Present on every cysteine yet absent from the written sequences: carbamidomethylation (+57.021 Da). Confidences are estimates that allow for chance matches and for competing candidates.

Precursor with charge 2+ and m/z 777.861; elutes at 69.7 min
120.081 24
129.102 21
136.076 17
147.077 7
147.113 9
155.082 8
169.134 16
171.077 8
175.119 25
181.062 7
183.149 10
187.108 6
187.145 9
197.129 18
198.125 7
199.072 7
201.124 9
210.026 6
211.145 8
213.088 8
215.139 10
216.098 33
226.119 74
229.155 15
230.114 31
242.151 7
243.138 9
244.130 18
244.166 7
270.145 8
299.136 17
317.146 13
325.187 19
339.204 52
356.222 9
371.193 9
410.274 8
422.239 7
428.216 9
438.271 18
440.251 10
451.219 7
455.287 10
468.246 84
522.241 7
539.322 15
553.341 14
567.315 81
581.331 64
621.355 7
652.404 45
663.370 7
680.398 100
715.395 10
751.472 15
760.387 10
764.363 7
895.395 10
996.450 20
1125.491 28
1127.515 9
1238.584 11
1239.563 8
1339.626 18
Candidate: SQTIETMELEMSR
Reliability: 99%
Other contenders: -
Mods: none
Chemical formula: C62H107N17O25S2
Protein match: M protein repeat protein (SEUCBS140593_000465, A0ABP0AQ25)
Protein positions: 285-297
Peak annotations: 175.119 [y(1)], 522.241 [y(4)], 764.363 [y(6)], 895.395 [y(7)], 996.450 [y(8)], 1125.491 [y(9)], 1238.584 [y(10)], 1339.626 [y(11)], 216.098 [b(2)], 317.146 [b(3)], 199.072 [b(2)-17], 299.136 [b(3)-18]

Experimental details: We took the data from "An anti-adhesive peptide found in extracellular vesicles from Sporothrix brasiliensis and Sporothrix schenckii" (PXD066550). The sample originates from Sporothrix sp. Extracellular vesicles were isolated from two sporotrichosis agents, Sporothrix brasiliensis and Sporothrix schenckii, grown on solid medium, and their protein cargo was characterised by label-free proteomics to find shared and species-specific components. Three biological replicates per species were run, mostly in technical duplicate. Proteins were cut into peptides with trypsin. Mass spectrometer Orbitrap Exploris 480, fragmentation HCD.